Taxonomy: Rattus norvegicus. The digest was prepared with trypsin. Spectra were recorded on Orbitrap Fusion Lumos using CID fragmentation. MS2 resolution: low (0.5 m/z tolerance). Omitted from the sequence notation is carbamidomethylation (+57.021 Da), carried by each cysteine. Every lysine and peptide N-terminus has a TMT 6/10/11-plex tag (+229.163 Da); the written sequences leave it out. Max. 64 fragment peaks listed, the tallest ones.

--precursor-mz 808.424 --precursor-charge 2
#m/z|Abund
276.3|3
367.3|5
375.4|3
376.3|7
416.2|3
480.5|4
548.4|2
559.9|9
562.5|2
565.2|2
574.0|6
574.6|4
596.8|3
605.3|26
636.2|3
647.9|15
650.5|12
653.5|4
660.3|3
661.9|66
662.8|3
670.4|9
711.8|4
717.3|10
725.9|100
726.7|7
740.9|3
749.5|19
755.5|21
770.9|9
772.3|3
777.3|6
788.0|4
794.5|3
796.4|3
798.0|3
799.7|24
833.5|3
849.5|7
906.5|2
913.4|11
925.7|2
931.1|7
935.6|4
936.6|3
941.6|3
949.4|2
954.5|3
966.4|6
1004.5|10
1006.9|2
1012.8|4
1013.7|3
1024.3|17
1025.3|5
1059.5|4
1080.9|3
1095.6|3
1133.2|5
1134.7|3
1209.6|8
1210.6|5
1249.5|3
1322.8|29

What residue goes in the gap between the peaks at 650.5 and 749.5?
The distance between the peaks is 99.0, which fits the residue mass of valine (V), 99.1.

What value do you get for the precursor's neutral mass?
1614.833 Da, where the mass equals 2 times (m/z − 1.00728).

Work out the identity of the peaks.
y8: 966.4
b1: 367.3
b2: 480.5
b4: 650.5
b5: 749.5
b7: 935.6
b8: 1095.6
b9: 1209.6
b9^2: 605.3
b10: 1322.8
b10^2: 661.9
b11^2: 725.9
y8-17: 949.4
precursor-18^2: 799.7
b7 M+1: 936.6
b9 M+1: 1210.6

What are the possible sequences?
HLGIVGECNIQF (confidence 0.99)

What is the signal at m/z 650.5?
m/z 650.5 is labelled b4, which refers to the first 4 residues (HLGI), charge 1+.